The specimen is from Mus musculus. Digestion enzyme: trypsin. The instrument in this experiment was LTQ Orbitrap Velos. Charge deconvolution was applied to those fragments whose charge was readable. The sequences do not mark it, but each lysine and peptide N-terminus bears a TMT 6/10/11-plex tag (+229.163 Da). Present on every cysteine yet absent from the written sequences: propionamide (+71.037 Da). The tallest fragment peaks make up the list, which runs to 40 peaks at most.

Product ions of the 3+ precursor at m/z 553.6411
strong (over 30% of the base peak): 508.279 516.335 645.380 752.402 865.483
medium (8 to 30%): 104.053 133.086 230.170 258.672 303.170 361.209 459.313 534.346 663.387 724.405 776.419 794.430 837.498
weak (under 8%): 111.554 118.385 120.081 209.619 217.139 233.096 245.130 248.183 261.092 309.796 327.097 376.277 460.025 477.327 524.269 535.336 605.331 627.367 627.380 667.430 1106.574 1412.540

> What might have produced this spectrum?
MFPFIMEGTK [firm]

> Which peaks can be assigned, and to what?
752.40 b4, 508.28 b2, 865.48 b5, 645.38 y4-H2O, 516.34 y3-H2O, 776.42 y5-H2O, 104.05 M immonium, 724.41 a4, 534.35 y3, 663.39 y4, 258.67 y3-H2O^2+, 361.21 b1, 459.31 y2-H2O, 230.17 intact tag, 794.43 y5, 261.09 internal ME, 376.28 y1, 477.33 y2, 605.33 b3, 120.08 F immonium, 245.13 internal FP, 233.10 internal ME-CO